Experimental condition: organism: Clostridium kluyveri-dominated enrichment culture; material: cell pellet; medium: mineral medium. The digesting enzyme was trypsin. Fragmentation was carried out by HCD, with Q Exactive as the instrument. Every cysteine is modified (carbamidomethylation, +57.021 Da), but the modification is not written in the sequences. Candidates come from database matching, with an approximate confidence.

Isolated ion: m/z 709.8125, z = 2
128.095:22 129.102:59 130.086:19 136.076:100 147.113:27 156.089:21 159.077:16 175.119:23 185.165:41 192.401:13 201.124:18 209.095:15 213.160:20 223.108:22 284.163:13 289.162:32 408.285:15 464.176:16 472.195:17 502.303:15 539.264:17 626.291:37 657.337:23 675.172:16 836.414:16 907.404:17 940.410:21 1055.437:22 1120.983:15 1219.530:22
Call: ISYDDAQSSYNR (very high)
Modifications: none | Theoretical neutral mass: 1417.6110 Da | Share of listed intensity explained: 37% | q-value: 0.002 | Order not shown by the fragments: I1-S2, D5-Q7, S9-Y10
Fragment annotation:
128.095 22 n/a
129.102 59 n/a
130.086 19 n/a
136.076 100 imm Y
147.113 27 n/a
156.089 21 n/a
159.077 16 n/a
175.119 23 y1
185.165 41 n/a
192.401 13 n/a
201.124 18 b2
209.095 15 n/a
213.160 20 n/a
223.108 22 n/a
284.163 13 n/a
289.162 32 y2
408.285 15 n/a
464.176 16 n/a
472.195 17 n/a
502.303 15 n/a
539.264 17 y4
626.291 37 y5
657.337 23 n/a
675.172 16 n/a
836.414 16 n/a
907.404 17 n/a
940.410 21 y8
1055.437 22 y9
1120.983 15 n/a
1219.530 22 n/a